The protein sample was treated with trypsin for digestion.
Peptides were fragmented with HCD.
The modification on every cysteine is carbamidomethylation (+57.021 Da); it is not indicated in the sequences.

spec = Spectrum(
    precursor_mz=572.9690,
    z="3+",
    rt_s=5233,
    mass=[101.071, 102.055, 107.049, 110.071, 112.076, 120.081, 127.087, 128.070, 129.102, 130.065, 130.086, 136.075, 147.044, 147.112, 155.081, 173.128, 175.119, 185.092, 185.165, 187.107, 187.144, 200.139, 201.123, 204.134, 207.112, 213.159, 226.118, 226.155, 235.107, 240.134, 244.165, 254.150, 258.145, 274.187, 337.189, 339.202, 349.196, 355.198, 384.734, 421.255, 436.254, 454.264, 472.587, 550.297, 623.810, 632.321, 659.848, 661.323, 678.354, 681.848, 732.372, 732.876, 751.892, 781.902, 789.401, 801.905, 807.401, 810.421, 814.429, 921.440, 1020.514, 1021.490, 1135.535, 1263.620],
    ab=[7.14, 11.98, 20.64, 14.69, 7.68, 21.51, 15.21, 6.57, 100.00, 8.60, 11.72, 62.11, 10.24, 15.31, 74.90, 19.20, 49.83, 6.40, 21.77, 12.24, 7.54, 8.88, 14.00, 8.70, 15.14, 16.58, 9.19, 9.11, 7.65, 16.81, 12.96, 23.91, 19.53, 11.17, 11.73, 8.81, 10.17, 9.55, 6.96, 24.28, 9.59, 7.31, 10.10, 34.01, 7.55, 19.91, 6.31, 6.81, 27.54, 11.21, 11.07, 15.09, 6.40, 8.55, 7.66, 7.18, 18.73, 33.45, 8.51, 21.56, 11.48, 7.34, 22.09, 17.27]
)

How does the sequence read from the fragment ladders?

Precursor m/z = 572.9690, charge = 3+, neutral mass = 1715.885 Da.

Here is the y series, read from the C-terminus and starting from water plus a proton (19.018):
y1 175.119: +156.101 = R
y2 274.187: +99.068 = V
y3 421.255: +147.068 = F
y4 550.297: +129.042 = E
y5 678.354: +128.057 = Q
y6 807.401: +129.047 = a gap consistent with E
y7 921.440: +114.039 = N
y8 1020.514: +99.074 = V
y9 1135.535: +115.021 = D
y10 1263.620: +128.085 = K
MH+ exceeds the last y ion by 453.27, corresponding to residues left unassigned

b ladder from the N-terminus, baseline proton = 1.007:
b2 155.081: +154.074 = a gap (could be G + P, in either order)
b3 254.150: +99.069 = V
b4 355.198: +101.048 = T
b5 454.264: +99.066 = V

Putting the steps together: (154.074 Da)VTVKDVN(129.047 Da)QEFVR. This is not a full sequence.

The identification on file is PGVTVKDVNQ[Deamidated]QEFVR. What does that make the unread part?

The gap of 154.074 is PG, calculated 154.074.
The gap of 129.047 is Q[Deamidated], calculated 129.043.
The peptide's calculated mass is 1715.884 Da.

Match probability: 90%
Alternatives: PGVTVKDVN[Deamidated]QQEFVR: 5%
Peaks accounted for, assuming the first:
mz,ion
175.119,y1
274.187,y2
421.255,y3
550.297,y4
678.354,y5
807.401,y6
921.440,y7
1020.514,y8
1135.535,y9
1263.620,y10
632.321,y10^2
681.848,y11^2
732.372,y12^2
781.902,y13^2
810.421,y14^2
155.081,b2
254.150,b3
355.198,b4
454.264,b5
349.196,b7^2
661.323,y5-NH3
623.810,y10-NH3^2
801.905,y14-NH3^2
337.189,b4-H2O
436.254,b5-H2O
127.087,a2
226.155,a3
173.128,internal VT-CO
201.123,internal VT
240.134,internal GVT-H2O
258.145,internal GVT
101.071,imm. Q
102.055,imm. E
120.081,imm. F
732.876,y12^2 isotope